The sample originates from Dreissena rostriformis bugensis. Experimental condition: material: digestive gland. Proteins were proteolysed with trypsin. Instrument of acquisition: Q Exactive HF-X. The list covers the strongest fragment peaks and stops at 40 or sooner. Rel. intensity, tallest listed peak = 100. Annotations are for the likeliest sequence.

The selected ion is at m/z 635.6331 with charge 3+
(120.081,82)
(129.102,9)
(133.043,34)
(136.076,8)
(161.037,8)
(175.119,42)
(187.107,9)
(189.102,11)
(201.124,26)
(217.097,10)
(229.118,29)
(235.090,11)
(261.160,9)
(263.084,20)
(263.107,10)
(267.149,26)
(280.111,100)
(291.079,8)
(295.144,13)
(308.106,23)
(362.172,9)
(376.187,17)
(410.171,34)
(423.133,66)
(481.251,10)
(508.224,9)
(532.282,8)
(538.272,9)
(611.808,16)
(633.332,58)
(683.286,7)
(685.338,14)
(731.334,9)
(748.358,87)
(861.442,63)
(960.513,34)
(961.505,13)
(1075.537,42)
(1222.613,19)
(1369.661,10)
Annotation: {"120.081": "imm(F)", "133.043": "a1", "175.119": "y1", "201.124": "int(N(deam)I-CO)", "229.118": "int(N(deam)I)", "261.160": "int(IF)", "267.149": "int(FF-CO)", "280.111": "a2", "295.144": "int(FF)", "308.106": "b2", "362.172": "int(FDV)", "376.187": "int(FN(deam)I)", "410.171": "int(FFD)", "423.133": "b3", "532.282": "y4", "538.272": "y9(2+)", "611.808": "y10(2+)", "633.332": "y5", "683.286": "b5", "685.338": "y11(2+)", "731.334": "y6-NH3", "748.358": "y6", "861.442": "y7", "960.513": "y8", "1075.537": "y9", "1222.613": "y10"}
Best match: C(cam)FN(deam)IFFDVIDTNKDR
Probability: 99%
Mods: carbamidomethylation on C1 and deamidation on N3
Chemical formula: C85H125N21O27S
Theoretical neutral mass: 1903.8774 Da
From protein: EF-hand domain-containing protein (DPMN_065614, A0A9D3YXI5)
Position in protein: 98-112
Precursor neutral mass: 1903.877 Da
Order taken from the database: C1-F2, N12-D14